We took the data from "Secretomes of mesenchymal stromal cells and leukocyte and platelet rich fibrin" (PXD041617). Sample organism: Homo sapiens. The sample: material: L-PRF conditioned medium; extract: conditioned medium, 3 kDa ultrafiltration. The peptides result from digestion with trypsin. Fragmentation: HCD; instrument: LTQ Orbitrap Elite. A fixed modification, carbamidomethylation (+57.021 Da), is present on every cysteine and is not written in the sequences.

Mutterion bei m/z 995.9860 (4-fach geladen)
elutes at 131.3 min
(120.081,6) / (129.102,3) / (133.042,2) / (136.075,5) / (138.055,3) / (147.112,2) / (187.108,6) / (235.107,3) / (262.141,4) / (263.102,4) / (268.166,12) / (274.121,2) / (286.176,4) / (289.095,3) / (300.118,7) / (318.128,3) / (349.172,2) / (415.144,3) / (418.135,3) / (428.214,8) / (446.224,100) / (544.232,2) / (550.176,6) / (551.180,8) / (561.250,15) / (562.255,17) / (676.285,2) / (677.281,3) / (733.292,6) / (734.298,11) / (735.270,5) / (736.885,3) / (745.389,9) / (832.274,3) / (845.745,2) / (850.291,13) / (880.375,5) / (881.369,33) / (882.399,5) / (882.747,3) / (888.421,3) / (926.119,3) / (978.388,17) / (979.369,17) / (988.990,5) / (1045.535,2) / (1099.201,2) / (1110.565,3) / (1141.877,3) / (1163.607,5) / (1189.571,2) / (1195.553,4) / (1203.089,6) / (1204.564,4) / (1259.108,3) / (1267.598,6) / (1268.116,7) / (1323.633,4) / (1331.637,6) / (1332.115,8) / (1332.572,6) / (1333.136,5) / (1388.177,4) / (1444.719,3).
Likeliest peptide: VSVLCQENYLIQEGEEITCKDGRWQSIPLCVEK, good, 90%
Modified residues: only the fixed ones
Theoretical neutral mass: 3979.9118 Da
From protein: Complement factor H (CFH, P08603)
Position in protein: 835-867
Species: Homo sapiens
Measured neutral mass: 3979.915 Da
Residues the ladder does not order: V1-S2, L4-Y9, G14-E16, T18-D21, G22-I27, P28-E32
Fragment matches:
y1	147.112
y6	745.389
y12(2+)	736.885
y16(2+)	988.990
y17(2+)	1045.535
y20(2+)	1203.089
y21(2+)	1267.598
y22(2+)	1331.637
y23(2+)	1388.177
y24(2+)	1444.719
b2	187.108
b3	286.176
y1-18	129.102
y21-17(2+)	1259.108
b3-18	268.166
b10-17	1189.571
immonium C(cam)	133.042
immonium Y	136.075